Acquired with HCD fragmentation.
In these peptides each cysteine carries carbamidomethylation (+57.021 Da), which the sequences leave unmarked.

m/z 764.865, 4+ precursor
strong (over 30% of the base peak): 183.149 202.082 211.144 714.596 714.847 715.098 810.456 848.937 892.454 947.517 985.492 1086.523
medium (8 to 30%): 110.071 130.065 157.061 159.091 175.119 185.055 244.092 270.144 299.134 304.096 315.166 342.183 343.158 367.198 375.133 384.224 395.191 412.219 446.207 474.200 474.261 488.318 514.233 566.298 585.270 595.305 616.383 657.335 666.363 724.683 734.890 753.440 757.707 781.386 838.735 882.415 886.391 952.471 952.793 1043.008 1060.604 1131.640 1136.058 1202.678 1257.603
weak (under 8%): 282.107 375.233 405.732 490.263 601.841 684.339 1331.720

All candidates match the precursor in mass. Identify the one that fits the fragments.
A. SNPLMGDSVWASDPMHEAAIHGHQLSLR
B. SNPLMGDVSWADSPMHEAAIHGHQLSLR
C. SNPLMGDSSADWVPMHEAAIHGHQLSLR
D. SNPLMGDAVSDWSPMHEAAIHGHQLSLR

Answer: D
Series b and y, matched ions: 29 for A, 31 for B, 27 for C and 35 for D.

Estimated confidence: 0.99
Interpreted peaks:
110.07 → H immonium
159.09 → W immonium
175.12 → y1
183.15 → int. PL-CO
185.06 → b2-NH3
202.08 → b2
211.14 → int. PL
244.09 → int. GDA
282.11 → b3-NH3
299.13 → b3
304.10 → int. MGD
342.18 → int. PLM
343.16 → int. GDAV
375.13 → int. MGDA
375.23 → y3
384.22 → a4
395.19 → b4-NH3
405.73 → y7^2
412.22 → b4
474.26 → y8^2
488.32 → y4
490.26 → y13^3
514.23 → int. PLMGD
566.30 → y15^3
585.27 → int. PLMGDA
595.31 → y16^3
601.84 → y11^2
616.38 → y5
657.34 → y17^3
666.36 → y12^2
714.60 → y26^4
714.85 → y26^4 isotope
715.10 → y26^4 2nd isotope
724.68 → y19^3
734.89 → y13^2
753.44 → y6
757.71 → y20^3
781.39 → y21^3
810.46 → y7
838.74 → y23^3
848.94 → y15^2
882.42 → y24^3
892.45 → y16^2
947.52 → y8
985.49 → y17^2
1043.01 → y18^2
1060.60 → y9
1086.52 → y19^2
1131.64 → y10
1136.06 → y20^2
1202.68 → y11
1257.60 → y23^2
1331.72 → y12